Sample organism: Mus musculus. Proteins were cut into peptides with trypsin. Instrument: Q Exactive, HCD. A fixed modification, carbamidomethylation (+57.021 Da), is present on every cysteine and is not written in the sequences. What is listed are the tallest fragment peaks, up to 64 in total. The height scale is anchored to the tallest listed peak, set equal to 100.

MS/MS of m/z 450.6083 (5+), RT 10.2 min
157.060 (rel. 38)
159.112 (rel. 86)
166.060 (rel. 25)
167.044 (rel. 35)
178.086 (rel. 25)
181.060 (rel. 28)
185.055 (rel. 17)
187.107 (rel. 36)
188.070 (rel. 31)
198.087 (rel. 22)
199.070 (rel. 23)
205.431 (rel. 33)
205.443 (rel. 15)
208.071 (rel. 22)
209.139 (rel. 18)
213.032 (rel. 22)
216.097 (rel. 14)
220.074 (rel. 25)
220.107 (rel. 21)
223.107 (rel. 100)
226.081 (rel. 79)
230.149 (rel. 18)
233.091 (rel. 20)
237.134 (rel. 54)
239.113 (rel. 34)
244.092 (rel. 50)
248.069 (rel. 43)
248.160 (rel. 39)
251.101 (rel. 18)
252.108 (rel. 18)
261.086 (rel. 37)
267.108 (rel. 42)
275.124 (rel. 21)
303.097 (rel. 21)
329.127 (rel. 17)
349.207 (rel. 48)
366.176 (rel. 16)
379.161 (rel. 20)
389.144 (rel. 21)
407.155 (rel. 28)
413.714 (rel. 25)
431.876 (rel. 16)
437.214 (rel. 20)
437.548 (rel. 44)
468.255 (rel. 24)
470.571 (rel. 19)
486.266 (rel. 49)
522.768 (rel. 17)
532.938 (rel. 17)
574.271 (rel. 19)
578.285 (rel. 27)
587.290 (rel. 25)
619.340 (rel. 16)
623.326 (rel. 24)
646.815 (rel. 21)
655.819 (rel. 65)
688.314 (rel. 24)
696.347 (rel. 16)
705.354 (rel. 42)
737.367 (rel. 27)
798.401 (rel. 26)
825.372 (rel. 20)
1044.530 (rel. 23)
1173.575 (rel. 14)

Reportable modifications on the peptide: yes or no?
Yes. On the peptide: acetylation on the N-terminus.

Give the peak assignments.
y2 +TK: 248.160
y3 +T: 349.207
y4 +H: 486.266
y5 +H: 623.326
y6 +N: 737.367
y9 +GLH: 1044.530
y9++: 522.768
y10 +E: 1173.575
y10++: 587.290
y11++ +H: 655.819
y11+++: 437.548
y12++ +V: 705.354
y12+++: 470.571
y14++ +SV: 798.401
b1 +[Acetyl]-N: 157.060
b2 +S: 244.092
b3 +Y: 407.155
y2-H2O: 230.149
y4-H2O: 468.255
y10-H2O++: 578.285
y11-H2O++: 646.815
y12-H2O++: 696.347
b2-H2O: 226.081
b3-H2O: 389.144
a2: 216.097
a3: 379.161
internal SV-CO: 159.112
internal SV: 187.107
internal VH-CO: 209.139
internal SC-CO: 220.074
internal SY-CO: 223.107
internal SY-H2O: 233.091
internal VH: 237.134
internal HT: 239.113
internal SC: 248.069
internal SY: 251.101
internal HN: 252.108
internal HE: 267.108
internal HH: 275.124
internal VHE: 366.176
internal HEGL: 437.214

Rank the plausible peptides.
- [Acetyl]-NSYSCSVVHEGLHNHHTTK, probability 90%